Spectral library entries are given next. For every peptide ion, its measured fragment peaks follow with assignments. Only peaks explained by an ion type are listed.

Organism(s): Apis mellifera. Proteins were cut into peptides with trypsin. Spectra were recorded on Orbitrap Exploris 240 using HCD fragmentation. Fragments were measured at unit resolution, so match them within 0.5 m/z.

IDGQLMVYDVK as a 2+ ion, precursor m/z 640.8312
129.16   61.8 <y(1)-H2O>
136.17   83.4 <Y immonium>
147.14   69.7 <y(1)>
201.16   68.8 <a(2)>
211.14   18.5 <b(2)-H2O>
229.20   76.3 <b(2)>
246.22   100.0 <y(2)>
312.18   25.0 <y(5)++>
344.21   23.8 <y(3)-NH3>
361.21   39.0 <y(3)>
396.29   20.1 <b(4)-H2O>
397.24   40.9 <b(4)-NH3>
414.28   19.8 <b(4)>
509.27   18.4 <b(5)-H2O>
510.24   22.5 <b(5)-NH3>
524.34   38.4 <y(4)>
623.37   38.5 <y(5)>
867.62   20.0 <y(7)>
Probability correct: 0.99

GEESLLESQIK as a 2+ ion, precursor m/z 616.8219
129.18   16.3 <y(1)-H2O>
130.15   19.3 <y(1)-NH3>
147.22   23.1 <y(1)>
159.17   74.2 <a(2)>
187.14   100.0 <b(2)>
242.23   10.7 <y(2)-H2O>
260.27   26.1 <y(2)>
298.20   9.0 <b(3)-H2O>
316.19   15.7 <b(3)>
370.26   8.9 <y(3)-H2O>
371.34   10.1 <y(3)-NH3>
385.15   15.1 <b(4)-H2O>
388.34   12.3 <y(3)>
403.20   10.2 <b(4)>
475.35   49.0 <y(4)>
476.28   11.8 <y(4) iso1>
498.19   6.3 <b(5)-H2O>
586.34   11.5 <y(5)-H2O>
604.38   48.1 <y(5)>
605.39   10.4 <y(5) iso1>
717.49   65.9 <y(6)>
718.48   21.6 <y(6) iso1>
830.55   20.2 <y(7)>
831.55   7.3 <y(7) iso1>
917.62   23.8 <y(8)>
918.62   12.1 <y(8) iso1>
1028.61   5.6 <y(9)-H2O>
1046.67   12.3 <y(9)>
1047.67   6.2 <y(9) iso1>
Probability correct: 0.99

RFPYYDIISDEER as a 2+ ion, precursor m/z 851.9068
136.19   16.8 <Y immonium>
157.17   27.1 <y(1)-H2O>
175.21   100.0 <y(1)>
276.27   20.3 <a(2)>
287.24   27.7 <b(2)-NH3 or y(2)-NH3>
304.27   91.1 <y(2) or b(2)>
433.24   70.7 <y(3)>
434.16   11.1 <y(3) iso1>
564.35   12.1 <b(4)>
635.31   8.9 <y(5)>
727.35   7.9 <b(5)>
748.42   9.0 <y(6)>
825.46   19.7 <b(6)-NH3>
842.46   70.0 <b(6)>
861.55   54.8 <y(7)>
862.50   13.9 <y(7) iso1>
955.52   21.1 <b(7)>
956.57   8.9 <b(7) iso1>
976.55   11.2 <y(8)>
1040.69   7.2 <a(8)>
1068.69   9.5 <b(8)>
1139.60   15.4 <y(9)>
1253.75   8.7 <b(10)-NH3>
1270.78   47.6 <b(10)>
1271.68   23.5 <b(10) iso1>
1302.74   7.0 <y(10)>
1399.76   55.0 <y(11)>
1400.76   31.1 <y(11) iso1>
1546.83   16.8 <y(12)>
1547.82   13.5 <y(12) iso1>
Probability correct: 0.99